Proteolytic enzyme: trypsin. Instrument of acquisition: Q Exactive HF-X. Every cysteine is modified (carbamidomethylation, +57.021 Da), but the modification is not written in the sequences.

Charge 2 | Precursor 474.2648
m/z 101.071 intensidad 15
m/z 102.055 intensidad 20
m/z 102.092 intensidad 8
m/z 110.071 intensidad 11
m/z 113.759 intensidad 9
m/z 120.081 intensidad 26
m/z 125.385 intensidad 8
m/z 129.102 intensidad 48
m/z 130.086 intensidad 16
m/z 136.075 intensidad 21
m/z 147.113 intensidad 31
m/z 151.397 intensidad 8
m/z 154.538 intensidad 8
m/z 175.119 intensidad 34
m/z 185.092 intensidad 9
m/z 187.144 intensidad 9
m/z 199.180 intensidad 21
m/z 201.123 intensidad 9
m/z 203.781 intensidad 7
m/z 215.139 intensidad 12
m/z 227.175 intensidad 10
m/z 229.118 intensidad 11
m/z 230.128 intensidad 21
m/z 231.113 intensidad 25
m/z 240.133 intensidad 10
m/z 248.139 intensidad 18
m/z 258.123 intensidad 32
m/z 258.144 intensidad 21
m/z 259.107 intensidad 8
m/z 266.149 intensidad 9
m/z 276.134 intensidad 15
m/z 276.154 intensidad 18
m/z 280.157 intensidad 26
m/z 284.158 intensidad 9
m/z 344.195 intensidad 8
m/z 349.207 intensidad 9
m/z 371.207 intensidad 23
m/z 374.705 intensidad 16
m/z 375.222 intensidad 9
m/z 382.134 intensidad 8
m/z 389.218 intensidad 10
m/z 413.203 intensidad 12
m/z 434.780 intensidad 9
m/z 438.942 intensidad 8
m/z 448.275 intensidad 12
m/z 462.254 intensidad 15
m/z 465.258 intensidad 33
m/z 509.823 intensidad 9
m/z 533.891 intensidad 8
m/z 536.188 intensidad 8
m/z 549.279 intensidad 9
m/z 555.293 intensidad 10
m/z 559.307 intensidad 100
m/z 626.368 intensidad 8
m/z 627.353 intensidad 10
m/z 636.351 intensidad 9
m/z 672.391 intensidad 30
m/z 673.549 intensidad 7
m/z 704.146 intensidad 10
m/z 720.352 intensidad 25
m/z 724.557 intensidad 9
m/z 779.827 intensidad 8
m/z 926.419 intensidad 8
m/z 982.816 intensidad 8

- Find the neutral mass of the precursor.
  The value is 946.515 Da, the product of (m/z − 1.00728) and 2.

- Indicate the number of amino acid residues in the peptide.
  Peptide length = 8 residues.

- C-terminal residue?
  The residue is lysine (K).

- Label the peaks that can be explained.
  559.307 → y5+
129.102 → y1-H2O+
465.258 → precursor-H2O++
258.123 → b2-H2O+
147.113 → y1+
672.391 → y6+
280.157 → y5++
120.081 → imm(F)
371.207 → b3-H2O+
258.144 → y2-H2O+
102.055 → imm(E)
276.154 → y2+
248.139 → a2+
130.086 → y1-NH3+
462.254 → y4+
276.134 → b2+
101.071 → a1+
413.203 → int(PSVE)
229.118 → int(VE)
389.218 → b3+
555.293 → b5-H2O+
375.222 → y3+
284.158 → int(PSV)
201.123 → int(VE-CO)
266.149 → int(PSV-H2O)
185.092 → int(PS)
259.107 → b2-NH3+

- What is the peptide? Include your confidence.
  1. QFIPSVEK: confident, 99%